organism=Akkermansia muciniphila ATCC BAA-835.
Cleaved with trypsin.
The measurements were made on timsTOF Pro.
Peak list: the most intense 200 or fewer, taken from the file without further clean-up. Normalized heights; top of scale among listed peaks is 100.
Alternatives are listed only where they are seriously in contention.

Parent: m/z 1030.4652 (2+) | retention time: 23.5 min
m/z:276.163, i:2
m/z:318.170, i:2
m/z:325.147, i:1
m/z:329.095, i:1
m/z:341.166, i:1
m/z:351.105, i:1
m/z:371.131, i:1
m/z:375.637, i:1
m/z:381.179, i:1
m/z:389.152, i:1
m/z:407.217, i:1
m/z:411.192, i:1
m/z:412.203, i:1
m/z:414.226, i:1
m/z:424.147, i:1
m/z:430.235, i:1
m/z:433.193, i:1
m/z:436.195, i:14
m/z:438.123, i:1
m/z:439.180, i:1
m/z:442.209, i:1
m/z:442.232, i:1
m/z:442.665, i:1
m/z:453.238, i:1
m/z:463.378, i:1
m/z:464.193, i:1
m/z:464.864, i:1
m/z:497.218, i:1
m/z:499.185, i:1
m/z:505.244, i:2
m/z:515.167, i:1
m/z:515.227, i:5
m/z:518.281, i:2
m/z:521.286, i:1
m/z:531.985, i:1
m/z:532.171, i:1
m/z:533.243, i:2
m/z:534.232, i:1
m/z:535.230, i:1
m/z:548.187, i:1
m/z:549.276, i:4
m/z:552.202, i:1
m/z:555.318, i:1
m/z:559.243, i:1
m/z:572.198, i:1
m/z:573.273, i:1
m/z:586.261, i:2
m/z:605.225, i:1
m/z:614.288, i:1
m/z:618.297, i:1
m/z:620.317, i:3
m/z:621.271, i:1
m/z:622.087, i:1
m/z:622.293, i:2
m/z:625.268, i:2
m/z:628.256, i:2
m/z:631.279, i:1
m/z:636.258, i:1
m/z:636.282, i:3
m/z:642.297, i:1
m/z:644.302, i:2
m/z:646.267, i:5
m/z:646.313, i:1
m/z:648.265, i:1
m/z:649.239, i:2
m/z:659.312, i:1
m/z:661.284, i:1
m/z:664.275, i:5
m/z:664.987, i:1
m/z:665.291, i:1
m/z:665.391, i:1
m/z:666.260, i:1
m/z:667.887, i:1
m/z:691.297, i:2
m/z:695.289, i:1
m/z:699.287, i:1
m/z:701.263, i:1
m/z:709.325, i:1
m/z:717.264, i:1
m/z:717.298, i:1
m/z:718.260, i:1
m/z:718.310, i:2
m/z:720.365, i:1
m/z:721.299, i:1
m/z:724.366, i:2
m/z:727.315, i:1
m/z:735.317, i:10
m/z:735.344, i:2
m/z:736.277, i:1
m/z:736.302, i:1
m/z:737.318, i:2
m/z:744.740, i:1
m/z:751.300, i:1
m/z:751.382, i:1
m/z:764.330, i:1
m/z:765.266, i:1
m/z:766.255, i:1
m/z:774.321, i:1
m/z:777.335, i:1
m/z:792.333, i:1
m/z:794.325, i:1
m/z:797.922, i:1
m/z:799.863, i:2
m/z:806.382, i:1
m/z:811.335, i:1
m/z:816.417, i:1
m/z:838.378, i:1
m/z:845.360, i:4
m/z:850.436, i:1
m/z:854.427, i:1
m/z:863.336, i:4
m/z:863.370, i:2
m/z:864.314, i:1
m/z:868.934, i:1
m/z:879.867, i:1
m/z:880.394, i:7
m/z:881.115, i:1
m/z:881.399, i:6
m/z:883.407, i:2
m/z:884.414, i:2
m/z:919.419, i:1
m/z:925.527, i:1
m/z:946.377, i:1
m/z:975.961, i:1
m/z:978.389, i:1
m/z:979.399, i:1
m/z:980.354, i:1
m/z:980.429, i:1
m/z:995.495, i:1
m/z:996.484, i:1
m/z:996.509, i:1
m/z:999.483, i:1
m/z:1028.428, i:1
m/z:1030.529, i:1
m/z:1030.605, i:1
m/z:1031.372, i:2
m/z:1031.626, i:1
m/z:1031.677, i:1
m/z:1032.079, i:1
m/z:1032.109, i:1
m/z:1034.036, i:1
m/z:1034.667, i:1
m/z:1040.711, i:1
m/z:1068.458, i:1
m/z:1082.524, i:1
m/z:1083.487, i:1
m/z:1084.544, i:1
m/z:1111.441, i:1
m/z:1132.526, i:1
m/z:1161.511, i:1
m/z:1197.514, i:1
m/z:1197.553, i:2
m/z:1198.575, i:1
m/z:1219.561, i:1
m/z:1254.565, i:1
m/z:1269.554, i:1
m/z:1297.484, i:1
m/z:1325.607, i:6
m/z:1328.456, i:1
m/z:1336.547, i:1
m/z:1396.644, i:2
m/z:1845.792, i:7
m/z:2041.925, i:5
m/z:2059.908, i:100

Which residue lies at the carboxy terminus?
Arginine, symbol R.

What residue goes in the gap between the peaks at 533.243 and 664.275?
The gap equals 131.032 and corresponds to methionine (M), which has a residue mass of 131.040.

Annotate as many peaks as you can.
276.163 y2 +TR
436.195 y3 +C(cam)
549.276 y4 +I
620.317 y5 +A
735.344 y6 +D
995.495 y8 +LF
1082.524 y9 +S
1197.553 y10 +D
1396.644 y13 +AGA
799.863 y15²⁺ +AM
879.867 y16²⁺ +C(cam)
1845.792 y17 +S
533.243 b5
664.275 b6 +M
735.317 b7 +A
792.333 b8 +G
863.370 b9 +A
978.389 b10 +D
718.310 y6-NH3
515.227 b5-H2O
646.267 b6-H2O
717.298 b7-H2O
774.321 b8-H2O
845.360 b9-H2O
505.244 a5
636.282 a6
2059.908 precursor
979.399 b10 13C

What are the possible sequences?
TLSC(cam)AMAGADSLFDAIC(cam)TR (confident, 99%)

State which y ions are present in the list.
y2, y3, y4, y5, y6, y8, y9, y10, y13, y15, y16 and y17.

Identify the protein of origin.
NADH dehydrogenase (Ubiquinone) 24 kDa subunit (Amuc_1613, B2ULY9), residues 111 to 129.